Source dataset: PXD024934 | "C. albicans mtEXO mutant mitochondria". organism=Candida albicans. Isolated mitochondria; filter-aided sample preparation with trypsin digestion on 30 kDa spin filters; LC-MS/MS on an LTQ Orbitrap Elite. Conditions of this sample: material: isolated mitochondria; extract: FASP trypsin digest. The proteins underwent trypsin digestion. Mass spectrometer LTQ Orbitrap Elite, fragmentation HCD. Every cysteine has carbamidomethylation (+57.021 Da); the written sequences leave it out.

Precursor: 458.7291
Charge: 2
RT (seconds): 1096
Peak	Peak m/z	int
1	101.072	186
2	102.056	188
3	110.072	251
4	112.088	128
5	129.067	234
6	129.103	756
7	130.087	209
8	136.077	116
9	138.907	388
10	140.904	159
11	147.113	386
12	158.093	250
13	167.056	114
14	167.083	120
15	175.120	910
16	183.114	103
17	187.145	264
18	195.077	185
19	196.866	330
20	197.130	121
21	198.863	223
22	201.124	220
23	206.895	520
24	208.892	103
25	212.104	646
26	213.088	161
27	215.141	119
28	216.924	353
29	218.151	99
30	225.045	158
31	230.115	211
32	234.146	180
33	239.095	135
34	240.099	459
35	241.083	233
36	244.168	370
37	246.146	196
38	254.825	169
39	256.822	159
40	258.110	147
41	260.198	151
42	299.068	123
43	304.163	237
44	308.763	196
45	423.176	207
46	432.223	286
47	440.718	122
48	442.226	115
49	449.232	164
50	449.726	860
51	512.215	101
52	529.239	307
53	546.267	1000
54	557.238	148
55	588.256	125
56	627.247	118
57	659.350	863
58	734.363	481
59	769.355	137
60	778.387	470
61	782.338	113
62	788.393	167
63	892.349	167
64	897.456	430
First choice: QEINQER
Estimated probability: 0.99
Elemental formula: C36H61N13O15 | Calculated monoisotopic mass: 915.4410 Da | Explained intensity: 37% | Cleavages seen: 6 of 6
Interpreted peaks: 101.072 = a1, 102.056 = imm E, 112.088 = imm R-NH3, 158.093 = y1-NH3, 175.120 = y1, 230.115 = a2, 240.099 = b2-H2O, 241.083 = b2-NH3, 258.110 = b2, 304.163 = y2, 432.223 = y3, 449.726 = parent-H2O++, 529.239 = y4-NH3, 546.267 = y4, 659.350 = y5, 788.393 = y6